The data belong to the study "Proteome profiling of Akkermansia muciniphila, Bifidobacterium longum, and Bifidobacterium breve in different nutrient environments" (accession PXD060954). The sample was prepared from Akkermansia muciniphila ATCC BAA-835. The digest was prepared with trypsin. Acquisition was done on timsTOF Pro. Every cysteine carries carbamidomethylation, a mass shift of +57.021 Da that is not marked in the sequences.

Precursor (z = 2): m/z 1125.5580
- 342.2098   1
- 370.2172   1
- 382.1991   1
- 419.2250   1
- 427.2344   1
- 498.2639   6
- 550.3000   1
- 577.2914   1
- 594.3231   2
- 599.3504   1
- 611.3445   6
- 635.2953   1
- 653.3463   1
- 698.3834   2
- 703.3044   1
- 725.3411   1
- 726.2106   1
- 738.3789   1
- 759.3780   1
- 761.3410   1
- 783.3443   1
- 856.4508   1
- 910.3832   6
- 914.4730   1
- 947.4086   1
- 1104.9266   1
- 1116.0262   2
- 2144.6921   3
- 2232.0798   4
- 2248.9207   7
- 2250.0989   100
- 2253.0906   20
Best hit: AQLNAISGTGNVTIQM(ox)TDASNK
Estimated probability: 0.90
Mods: oxidation on M16
Calculated mass: 2249.0958 Da
Intensity explained: 70%
Cleavages seen: 8 of 21
Fragment matches: y4 (419.2250), y6 (635.2953), y8 (910.3832), b4 (427.2344), b5 (498.2639), b6 (611.3445), b7 (698.3834), b9 (856.4508), b6-NH3 (594.3231), b8-NH3 (738.3789), precursor (2250.0989)